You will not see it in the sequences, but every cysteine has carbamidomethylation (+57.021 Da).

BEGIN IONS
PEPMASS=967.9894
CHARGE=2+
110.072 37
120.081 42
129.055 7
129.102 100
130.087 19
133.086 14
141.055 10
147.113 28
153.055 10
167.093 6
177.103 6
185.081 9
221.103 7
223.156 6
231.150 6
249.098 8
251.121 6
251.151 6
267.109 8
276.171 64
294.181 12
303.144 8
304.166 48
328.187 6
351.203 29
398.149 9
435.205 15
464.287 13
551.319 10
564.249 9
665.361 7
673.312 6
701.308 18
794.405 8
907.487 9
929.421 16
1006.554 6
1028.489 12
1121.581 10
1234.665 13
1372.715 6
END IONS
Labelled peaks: 110.07 is H immonium, 120.08 is F immonium, 129.10 is y1-H2O, 130.09 is y1-NH3, 147.11 is y1, 223.16 is int. HI-CO, 251.15 is int. HI, 276.17 is y2-H2O, 294.18 is y2, 328.19 is int. IDV, 351.20 is y3, 464.29 is y4, 551.32 is y5, 564.25 is b4, 665.36 is y6, 673.31 is a5, 701.31 is b5, 794.41 is y7, 907.49 is y8, 929.42 is b7, 1006.55 is y9, 1028.49 is b8, 1121.58 is y10, 1234.67 is y11
Putative IDs:
#1 (+42.01)-VFM(+15.99)QHIDVLENSLGFK 90%
Modifications: acetylation on the N-terminus and oxidation on M3
Molecular formula: C88H135N21O26S
Calculated monoisotopic mass: 1933.9608 Da
Mass error: +1.8 ppm
Share of listed intensity explained: 73%
Bond coverage: 12 of 15

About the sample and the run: The sample material stems from Rattus norvegicus. The sample: method: nanoLC-MS/MS, data-dependent acquisition, label-free. Cleavage enzyme: trypsin.